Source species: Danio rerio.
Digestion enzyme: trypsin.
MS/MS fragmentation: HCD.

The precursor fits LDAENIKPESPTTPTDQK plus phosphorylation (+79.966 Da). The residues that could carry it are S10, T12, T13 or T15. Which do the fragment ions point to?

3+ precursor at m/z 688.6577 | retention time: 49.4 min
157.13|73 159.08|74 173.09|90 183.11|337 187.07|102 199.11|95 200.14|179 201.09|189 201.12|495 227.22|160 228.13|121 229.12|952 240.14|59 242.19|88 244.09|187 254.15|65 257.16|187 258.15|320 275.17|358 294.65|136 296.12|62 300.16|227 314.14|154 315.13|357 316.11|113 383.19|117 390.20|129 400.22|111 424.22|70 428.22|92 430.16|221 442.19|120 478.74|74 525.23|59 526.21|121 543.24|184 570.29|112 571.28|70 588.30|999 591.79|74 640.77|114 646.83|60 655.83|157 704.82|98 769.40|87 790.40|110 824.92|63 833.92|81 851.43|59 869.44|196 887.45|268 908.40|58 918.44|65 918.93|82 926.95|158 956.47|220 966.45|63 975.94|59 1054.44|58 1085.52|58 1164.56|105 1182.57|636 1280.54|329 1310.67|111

Looking at y7 at 790.40 and y8 at 887.45, the match is with S10, not with T12. Localization to S10 is in line with y7 at 790.40 and y8 at 887.45; localization to T13 is not. Take y5(2+) at 294.65, y5 at 588.30 and y8 at 887.45: this evidence fits S10 and not T15. Localized to S10: LDAENIKPES[Phospho]PTTPTDQK.

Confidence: very strong
Peak annotations: {"159.08": "internal-DA-CO", "173.09": "internal-AE-CO", "187.07": "internal-DA", "199.11": "internal-PT", "200.14": "internal-NI-CO", "201.09": "internal-AE", "201.12": "a2", "228.13": "internal-NI", "229.12": "b2", "242.19": "internal-IK", "244.09": "internal-EN", "257.16": "y2-H2O", "258.15": "y2-NH3", "275.17": "y2", "294.65": "y5(2+)", "296.12": "internal-PTD-H2O", "300.16": "b3", "314.14": "internal-PTD", "315.13": "internal-AEN", "316.11": "internal-DAE", "390.20": "y3", "428.22": "internal-AENI", "430.16": "internal-DAEN", "442.19": "internal-PTDQ", "478.74": "y9-H3PO4(2+)", "525.23": "b5-H2O", "526.21": "b5-NH3", "543.24": "b5", "570.29": "y5-H2O", "571.28": "y5-NH3", "588.30": "y5", "591.79": "y11-H3PO4(2+)", "640.77": "y11(2+)", "655.83": "y12-H3PO4(2+)", "704.82": "y12(2+)", "769.40": "y14-H3PO4(2+)", "790.40": "y7", "833.92": "y15-H3PO4(2+)", "869.44": "y8-H2O", "887.45": "y8", "926.95": "y17-H3PO4(2+)", "956.47": "y9-H3PO4", "975.94": "y17(2+)", "1054.44": "y9", "1085.52": "y10-H3PO4", "1182.57": "y11-H3PO4", "1280.54": "y11", "1310.67": "y12-H3PO4"}